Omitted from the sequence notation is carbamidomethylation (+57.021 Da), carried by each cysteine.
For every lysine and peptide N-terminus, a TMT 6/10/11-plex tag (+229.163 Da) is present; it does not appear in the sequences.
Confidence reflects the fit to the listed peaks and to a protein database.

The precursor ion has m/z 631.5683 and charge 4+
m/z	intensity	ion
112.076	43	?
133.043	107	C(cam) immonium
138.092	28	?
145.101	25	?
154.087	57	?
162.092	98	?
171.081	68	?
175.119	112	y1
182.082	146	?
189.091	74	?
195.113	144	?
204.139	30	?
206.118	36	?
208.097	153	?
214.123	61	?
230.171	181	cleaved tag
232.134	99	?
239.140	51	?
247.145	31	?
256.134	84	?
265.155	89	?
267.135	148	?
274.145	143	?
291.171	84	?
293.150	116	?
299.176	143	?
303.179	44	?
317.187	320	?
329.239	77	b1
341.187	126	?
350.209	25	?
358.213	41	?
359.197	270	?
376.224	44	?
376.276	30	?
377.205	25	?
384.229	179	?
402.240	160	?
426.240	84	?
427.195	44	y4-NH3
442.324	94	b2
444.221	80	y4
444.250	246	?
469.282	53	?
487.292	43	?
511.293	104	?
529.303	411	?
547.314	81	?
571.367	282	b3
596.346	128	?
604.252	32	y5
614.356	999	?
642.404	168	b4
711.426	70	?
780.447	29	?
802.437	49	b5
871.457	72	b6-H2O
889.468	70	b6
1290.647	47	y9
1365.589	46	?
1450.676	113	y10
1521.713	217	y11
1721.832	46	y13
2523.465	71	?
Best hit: VLEACSIACNKNTCPGDR, near certain, 99%
Formula: C97[13C]8H177N29[15N]2O34S3; Precursor error: -0.2 ppm; Explained intensity: 24%; Cleavages seen: 12 of 17; Protein: Serine hydroxymethyltransferase, cytosolic (SHMT1, P34896); Location: 376-393; Order not fixed by the main ion series: N10-T13, P15-D17

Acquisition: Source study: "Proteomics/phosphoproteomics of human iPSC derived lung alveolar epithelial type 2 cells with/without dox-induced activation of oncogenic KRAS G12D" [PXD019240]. In terms of species, the sample is from Homo sapiens. Proteolysis was carried out with trypsin. MS/MS acquired on Q Exactive HF-X. Note that fragments of known charge are reported as if singly charged.